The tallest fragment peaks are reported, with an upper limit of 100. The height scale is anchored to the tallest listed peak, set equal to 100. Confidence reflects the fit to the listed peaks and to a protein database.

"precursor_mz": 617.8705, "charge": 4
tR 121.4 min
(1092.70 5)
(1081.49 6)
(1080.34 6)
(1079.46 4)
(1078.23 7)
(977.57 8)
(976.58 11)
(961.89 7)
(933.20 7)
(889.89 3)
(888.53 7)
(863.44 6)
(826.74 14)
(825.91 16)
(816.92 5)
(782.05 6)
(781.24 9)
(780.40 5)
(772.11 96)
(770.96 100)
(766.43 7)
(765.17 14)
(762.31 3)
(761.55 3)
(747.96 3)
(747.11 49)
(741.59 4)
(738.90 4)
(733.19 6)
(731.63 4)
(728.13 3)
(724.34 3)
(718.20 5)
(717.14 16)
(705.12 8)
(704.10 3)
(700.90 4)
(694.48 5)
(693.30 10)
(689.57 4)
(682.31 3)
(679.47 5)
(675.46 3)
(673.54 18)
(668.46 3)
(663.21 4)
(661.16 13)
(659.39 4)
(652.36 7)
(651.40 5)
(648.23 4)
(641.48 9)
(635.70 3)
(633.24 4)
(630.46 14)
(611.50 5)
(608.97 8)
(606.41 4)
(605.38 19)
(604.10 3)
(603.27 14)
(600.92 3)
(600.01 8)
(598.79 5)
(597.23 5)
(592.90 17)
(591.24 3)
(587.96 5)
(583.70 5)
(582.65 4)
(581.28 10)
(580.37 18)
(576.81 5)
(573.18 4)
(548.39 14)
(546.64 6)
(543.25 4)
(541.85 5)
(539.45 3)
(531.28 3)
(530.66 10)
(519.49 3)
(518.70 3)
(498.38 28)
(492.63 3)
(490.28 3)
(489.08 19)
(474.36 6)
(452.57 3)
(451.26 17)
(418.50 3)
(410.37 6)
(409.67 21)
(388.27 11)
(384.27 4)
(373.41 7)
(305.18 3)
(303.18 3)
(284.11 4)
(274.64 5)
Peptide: [TMTpro]-RELDELK[TMTpro]PWIEK[TMTpro]
How sure: almost certain
Formula: C95[13C]21H189N21[15N]6O30
Calculated mass: 2467.4620 Da
Mass error: -3.7 ppm
Cleavages seen: 6 of 11
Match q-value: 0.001
Source protein: U4/U6 small nuclear ribonucleoprotein Prp3 (PRPF3, O43395)
Residues: 6-17
Observed mass: 2467.453 Da
Ions assigned:
  409.67 b4^2
  451.26 y1
  489.08 y5^2
  498.38 b7^3
  530.66 b6^2 or b8^3
  580.37 y2
  592.90 b9^3
  630.46 b10^3
  673.54 b11^3
  693.30 y3
  694.48 y3 M+1
  705.12 y6^2
  747.11 b7^2
  825.91 y8^2
  976.58 y5
  977.57 y5 M+1

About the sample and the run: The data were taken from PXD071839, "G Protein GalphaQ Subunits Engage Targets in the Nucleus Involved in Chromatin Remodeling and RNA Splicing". The analysed material came from Homo sapiens. Experimental condition: strain: HEK293A; material: cells; extract: streptavidin pulldown of biotinylated proteins; multiplexed conditions: Galphaq(Q209L)-TurboID, Galphaq(wild type)-TurboID, TurboID-CaaX control. Proteins were cut into peptides with trypsin. Spectra from Orbitrap Fusion, fragmentation method CID. Fragments were measured at unit resolution, so match them within 0.5 m/z.